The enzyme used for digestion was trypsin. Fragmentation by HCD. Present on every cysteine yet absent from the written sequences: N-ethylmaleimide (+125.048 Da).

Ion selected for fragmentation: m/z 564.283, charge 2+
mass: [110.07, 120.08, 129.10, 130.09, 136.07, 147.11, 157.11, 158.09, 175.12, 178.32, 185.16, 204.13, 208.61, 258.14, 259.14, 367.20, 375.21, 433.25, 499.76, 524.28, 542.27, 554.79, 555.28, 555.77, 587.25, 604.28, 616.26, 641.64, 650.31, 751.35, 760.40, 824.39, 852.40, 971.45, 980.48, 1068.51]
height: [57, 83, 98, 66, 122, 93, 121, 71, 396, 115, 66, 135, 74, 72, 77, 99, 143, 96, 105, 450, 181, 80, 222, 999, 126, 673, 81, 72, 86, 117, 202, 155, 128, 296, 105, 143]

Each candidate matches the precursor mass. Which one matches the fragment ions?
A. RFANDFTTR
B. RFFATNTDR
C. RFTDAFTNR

A

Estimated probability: 99%
Peaks accounted for:
  555.77 prec-NH3^2
  604.28 b5
  524.28 y4
  175.12 y1
  971.45 y8
  555.28 prec-H2O^2
  824.39 y7
  375.21 b3
  852.40 b7
  587.25 b5-NH3
  157.11 y1-H2O
  751.35 b6
  120.08 Imm-F
  259.14 y2-NH3
  158.09 y1-NH3